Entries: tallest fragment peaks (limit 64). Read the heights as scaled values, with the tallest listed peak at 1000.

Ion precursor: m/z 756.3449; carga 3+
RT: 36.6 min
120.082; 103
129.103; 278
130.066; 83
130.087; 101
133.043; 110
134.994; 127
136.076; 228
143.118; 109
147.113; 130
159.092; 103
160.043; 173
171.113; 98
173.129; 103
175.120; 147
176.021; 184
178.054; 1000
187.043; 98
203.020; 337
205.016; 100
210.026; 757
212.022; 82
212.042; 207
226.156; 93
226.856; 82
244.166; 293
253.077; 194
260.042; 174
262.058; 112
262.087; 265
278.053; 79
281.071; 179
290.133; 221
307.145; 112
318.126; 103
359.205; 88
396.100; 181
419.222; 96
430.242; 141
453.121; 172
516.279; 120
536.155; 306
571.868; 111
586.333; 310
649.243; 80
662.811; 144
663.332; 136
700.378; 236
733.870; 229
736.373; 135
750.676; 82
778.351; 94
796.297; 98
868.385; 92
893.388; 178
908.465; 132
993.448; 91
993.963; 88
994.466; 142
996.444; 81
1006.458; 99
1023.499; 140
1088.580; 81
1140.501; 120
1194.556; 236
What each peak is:
  175.12 y1 +R
  359.21 y3 +PS
  430.24 y4 +A
  586.33 y6 +GV
  700.38 y7 +N
  419.22 y8^2+ +H
  908.47 y9 +A
  1023.50 y10 +D
  736.37 y14^2+
  281.07 b2 +C[Pyro-carbamidomethyl]H
  396.10 b3 +D
  453.12 b4 +G
  796.30 b7 +TIE
  536.16 b5-18
  649.24 b6-18
  253.08 a2
  750.68 precursor-17^3+
  120.08 F immonium
Possible sequences: {"C[Pyro-carbamidomethyl]HDGTIEFTSIDAHNGVAPSR": 0.75}
Measured neutral mass: 2266.013 Da

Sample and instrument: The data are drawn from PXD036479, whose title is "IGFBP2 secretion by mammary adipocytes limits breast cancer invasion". In terms of species, the sample is from Homo sapiens. The sample: material: conditioned medium; extract: GFP-trap immunoprecipitation after DTBP cross-linking. Proteins were proteolysed with trypsin. Instrument: Q Exactive HF; fragmentation: HCD.